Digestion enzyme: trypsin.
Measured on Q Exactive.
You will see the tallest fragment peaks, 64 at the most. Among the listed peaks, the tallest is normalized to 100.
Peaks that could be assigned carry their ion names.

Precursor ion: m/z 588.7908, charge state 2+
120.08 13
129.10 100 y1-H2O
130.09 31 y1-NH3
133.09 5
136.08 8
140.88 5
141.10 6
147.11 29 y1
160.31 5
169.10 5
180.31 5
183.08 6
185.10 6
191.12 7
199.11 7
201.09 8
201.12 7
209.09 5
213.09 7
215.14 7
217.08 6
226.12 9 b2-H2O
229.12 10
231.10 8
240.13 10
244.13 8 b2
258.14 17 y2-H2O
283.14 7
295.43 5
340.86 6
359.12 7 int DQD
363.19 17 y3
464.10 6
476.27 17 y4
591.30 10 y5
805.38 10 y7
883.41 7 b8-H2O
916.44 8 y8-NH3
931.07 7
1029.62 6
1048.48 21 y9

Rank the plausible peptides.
{"KDQDVDLSEK": "secure"}

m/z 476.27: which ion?
m/z 476.27 is identified as y4, representing the last 4 residues (LSEK), charge 1+.

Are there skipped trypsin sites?
1 in total, after K1.